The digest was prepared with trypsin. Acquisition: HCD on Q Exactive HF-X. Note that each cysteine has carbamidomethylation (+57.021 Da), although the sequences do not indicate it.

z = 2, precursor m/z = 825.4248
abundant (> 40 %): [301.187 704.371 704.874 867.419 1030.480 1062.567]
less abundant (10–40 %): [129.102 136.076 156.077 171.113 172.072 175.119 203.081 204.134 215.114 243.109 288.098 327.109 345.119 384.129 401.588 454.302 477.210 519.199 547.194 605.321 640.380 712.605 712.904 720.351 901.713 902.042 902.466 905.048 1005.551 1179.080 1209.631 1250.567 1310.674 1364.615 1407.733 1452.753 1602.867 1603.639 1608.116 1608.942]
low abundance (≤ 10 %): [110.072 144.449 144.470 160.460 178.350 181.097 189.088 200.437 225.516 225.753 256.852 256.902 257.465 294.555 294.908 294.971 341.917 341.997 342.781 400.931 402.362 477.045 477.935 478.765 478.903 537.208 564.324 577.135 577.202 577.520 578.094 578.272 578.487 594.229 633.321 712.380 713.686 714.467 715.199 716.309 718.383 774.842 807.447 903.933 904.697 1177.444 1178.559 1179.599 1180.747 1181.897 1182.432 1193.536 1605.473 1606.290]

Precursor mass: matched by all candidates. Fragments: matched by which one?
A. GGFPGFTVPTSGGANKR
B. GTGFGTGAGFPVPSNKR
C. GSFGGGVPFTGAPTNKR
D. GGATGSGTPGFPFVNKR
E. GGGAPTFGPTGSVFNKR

E; GGGAPTFGPTGSVFNKR.

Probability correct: 99%
Marked peaks:
1062.57 → y10
704.87 → y13^2 M+1
704.37 → y13^2
1005.55 → y9
175.12 → y1
172.07 → b3
1209.63 → y11
215.11 → a4
1407.73 → y13
243.11 → b4
605.32 → y11^2
1310.67 → y12
807.45 → y7
564.32 → y4